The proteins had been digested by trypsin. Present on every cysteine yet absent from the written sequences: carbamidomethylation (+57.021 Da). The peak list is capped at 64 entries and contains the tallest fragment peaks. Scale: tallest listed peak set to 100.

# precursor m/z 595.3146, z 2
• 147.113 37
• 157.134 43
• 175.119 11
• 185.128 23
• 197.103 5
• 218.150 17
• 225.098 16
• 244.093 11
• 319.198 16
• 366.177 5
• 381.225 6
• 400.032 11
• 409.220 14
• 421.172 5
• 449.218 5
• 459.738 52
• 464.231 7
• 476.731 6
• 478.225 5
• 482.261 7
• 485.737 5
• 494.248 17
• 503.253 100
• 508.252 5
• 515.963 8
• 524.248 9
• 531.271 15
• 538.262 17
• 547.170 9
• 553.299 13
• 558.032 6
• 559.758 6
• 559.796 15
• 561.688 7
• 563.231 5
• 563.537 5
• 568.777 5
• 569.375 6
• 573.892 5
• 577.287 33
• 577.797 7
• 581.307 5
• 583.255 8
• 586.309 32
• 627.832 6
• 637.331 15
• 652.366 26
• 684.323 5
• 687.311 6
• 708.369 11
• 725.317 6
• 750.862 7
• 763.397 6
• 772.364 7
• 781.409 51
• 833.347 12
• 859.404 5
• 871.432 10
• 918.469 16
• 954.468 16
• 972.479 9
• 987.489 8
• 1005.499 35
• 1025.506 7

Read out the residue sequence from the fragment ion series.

Precursor: m/z 595.3146; charge: 2+; neutral mass: 1188.615 Da.

y series, read from the C-terminus, beginning at water plus a proton (19.018):
y1 147.113: +128.095 = K
y2 218.150: +71.037 = A
y3 319.198: +101.048 = T
y4 482.261: +163.063 = Y
y5 553.299: +71.038 = A
y6 652.366: +99.067 = V
y7 781.409: +129.043 = E
y8 918.469: +137.060 = H
y9 1005.499: +87.030 = S
From the last y ion to the intact peptide (MH+): 184.12 = a gap consistent with A + L/I

b ions, from the N-terminus, starting at a proton (1.007):
b2 185.128: +184.121 = a gap consistent with A + L/I
b4 409.220: +224.092 = a gap consistent with H + S
b5 538.262: +129.042 = E
b6 637.331: +99.069 = V
b7 708.369: +71.038 = A
b8 871.432: +163.063 = Y
b9 972.479: +101.047 = T
Final b -> MH+ less water: 199.13 = a gap consistent with A + K

These steps get as far as <gap 184.121>SHEVAYTAK, leaving the gaps open.

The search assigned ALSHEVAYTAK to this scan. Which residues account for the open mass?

AL accounts for the 184.121 gap (calc. 184.121).
Calculated mass 1188.614 Da; observed 1188.615 Da.

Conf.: 0.99
Annotation: 147.113 y1 +K, 218.150 y2 +A, 319.198 y3 +T, 482.261 y4 +Y, 553.299 y5 +A, 652.366 y6 +V, 781.409 y7 +E, 918.469 y8 +H, 459.738 y8^2, 1005.499 y9 +S, 503.253 y9^2, 559.796 y10^2 +L, 185.128 b2 +AL, 409.220 b4 +SH, 538.262 b5 +E, 637.331 b6 +V, 708.369 b7 +A, 871.432 b8 +Y, 972.479 b9 +T, 763.397 y7-H2O, 987.489 y9-H2O, 494.248 y9-H2O^2, 954.468 b9-H2O, 1025.506 b10-H2O, 157.134 a2, 381.225 a4, 586.309 precursor-H2O^2, 197.103 int SH-CO, 225.098 int SH, 366.177 int HEV